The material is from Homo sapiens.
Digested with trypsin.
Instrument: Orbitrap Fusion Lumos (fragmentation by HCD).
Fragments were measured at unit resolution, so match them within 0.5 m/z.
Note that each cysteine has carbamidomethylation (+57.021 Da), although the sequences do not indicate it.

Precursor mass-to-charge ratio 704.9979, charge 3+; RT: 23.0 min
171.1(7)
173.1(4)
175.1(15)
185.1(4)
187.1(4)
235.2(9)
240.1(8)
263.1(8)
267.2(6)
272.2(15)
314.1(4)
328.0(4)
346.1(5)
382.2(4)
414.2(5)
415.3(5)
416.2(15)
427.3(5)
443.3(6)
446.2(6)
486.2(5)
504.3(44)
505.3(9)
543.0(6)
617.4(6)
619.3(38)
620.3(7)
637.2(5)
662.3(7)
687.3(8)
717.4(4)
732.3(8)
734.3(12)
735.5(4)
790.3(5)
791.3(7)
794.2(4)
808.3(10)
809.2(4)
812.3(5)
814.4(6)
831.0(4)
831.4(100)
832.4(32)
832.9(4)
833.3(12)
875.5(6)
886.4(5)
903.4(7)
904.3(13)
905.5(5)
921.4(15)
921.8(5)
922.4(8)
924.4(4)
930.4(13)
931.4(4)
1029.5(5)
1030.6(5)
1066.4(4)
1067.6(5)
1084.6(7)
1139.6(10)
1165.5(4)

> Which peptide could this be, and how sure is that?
{"QKGYSDEIYVVPDDSQNR": 0.99}

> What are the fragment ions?
175.1,y1
504.3,y4
619.3,y5
734.3,y6
831.4,y7
416.2,y7²⁺
930.4,y8
1029.5,y9
314.1,b3
808.3,b7
921.4,b8
1084.6,b9
272.2,y2-NH3
814.4,y7-NH3
790.3,b7-H2O
791.3,b7-NH3
903.4,b8-H2O
505.3,y4 iso1
620.3,y5 iso1
809.2,b7 iso1
832.4,y7 iso1
931.4,y8 iso1

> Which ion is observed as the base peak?
m/z 831.4 = y7; the last 7 residues (PDDSQNR), charge 1+.

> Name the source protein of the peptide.
Rho GTPase-activating protein 5 (ARHGAP5, Q13017), residues 1101 to 1118.